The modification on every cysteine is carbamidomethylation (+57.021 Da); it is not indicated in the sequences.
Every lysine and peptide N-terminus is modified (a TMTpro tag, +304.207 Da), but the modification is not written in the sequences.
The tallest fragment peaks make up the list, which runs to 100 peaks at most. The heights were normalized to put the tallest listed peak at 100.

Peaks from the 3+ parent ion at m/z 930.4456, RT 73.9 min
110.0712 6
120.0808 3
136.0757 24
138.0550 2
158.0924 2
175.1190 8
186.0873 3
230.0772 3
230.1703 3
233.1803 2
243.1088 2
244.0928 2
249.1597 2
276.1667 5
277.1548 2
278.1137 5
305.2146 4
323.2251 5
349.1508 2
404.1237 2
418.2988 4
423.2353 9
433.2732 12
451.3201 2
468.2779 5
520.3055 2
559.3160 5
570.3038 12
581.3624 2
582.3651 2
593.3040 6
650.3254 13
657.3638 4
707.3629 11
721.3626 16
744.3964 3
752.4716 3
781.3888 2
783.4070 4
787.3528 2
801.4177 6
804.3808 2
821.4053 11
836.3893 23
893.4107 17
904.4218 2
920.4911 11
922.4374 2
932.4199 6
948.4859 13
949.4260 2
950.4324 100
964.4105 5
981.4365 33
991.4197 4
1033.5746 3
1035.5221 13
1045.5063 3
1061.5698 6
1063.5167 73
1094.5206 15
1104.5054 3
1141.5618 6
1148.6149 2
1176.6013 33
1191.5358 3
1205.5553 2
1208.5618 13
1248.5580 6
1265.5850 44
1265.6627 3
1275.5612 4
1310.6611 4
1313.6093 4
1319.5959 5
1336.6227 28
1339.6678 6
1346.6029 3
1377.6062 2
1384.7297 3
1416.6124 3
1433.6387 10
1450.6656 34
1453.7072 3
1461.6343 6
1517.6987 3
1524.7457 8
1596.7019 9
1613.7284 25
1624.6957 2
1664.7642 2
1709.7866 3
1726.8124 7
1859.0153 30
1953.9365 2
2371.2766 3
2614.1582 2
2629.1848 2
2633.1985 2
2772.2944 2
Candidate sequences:
- QCGADGGLLYNAGNICNHFFTR (confident)
Modified residues: only the fixed ones
Formula: C114[13C]7H182N34[15N]2O36S2
Matched intensity: 78%
Backbone bonds with an ion: 21 of 21
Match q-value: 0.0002
From protein: UDP-N-acetylhexosamine pyrophosphorylase-like protein 1 (Uap1l1, B5DEH4)
Stretches of unproven order: none
Peak assignments: 950.4324 [b7] | 1063.5167 [b8] | 1265.5850 [y10] | 1450.6656 [y12] | 981.4365 [y7] | 1176.6013 [b9] | 1336.6227 [y11] | 1613.7284 [y13] | 136.0757 [Imm-Y] | 836.3893 [b5] | 893.4107 [b6] | 721.3626 [b4] | 1094.5206 [y8] | 650.3254 [b3] | 1035.5221 [a8] | 1208.5618 [y9] | 570.3038 [y4] | 433.2732 [b1] | 707.3629 [y5] | 821.4053 [y6] | 1433.6387 [y12-NH3] | 1596.7019 [y13-NH3] | 423.2353 [y3] | 1524.7457 [b12] | 175.1190 [y1] | 1726.8124 [y14] | 593.3040 [b2] | 110.0712 [Imm-H] | 1339.6678 [b10] | 1248.5580 [y10-NH3] | 932.4199 [b7-H2O] | 1319.5959 [y11-NH3] | 964.4105 [y7-NH3] | 276.1667 [y2] | 278.1137 [int. YN] | 305.2146 [whole tag] | 120.0808 [Imm-F] | 1453.7072 [b11] | 1191.5358 [y9-NH3] | 1709.7866 [y14-NH3] | 1045.5063 [b8-H2O] | 186.0873 [int. NA] | 230.0772 [int. DGG] | 804.3808 [y6-NH3] | 249.1597 [int. LY-CO] | 158.0924 [y1-NH3] | 244.0928 [int. GAD] | 1953.9365 [y17] | 349.1508 [int. YNA] | 404.1237 [int. CGAD] | 243.1088 [int. NAG] | 922.4374 [a7] | 277.1548 [int. LY]

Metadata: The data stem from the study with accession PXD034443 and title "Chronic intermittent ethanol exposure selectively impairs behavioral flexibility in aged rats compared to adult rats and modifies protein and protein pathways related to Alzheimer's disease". The sample under study is from Rattus norvegicus. Recorded for this sample: material: hippocampus; time: aged (70 weeks old at start); tmt mix: ethanol gavage and water gavage rats; fraction: 7. Cleavage enzyme: trypsin. Spectrometer: Q Exactive HF.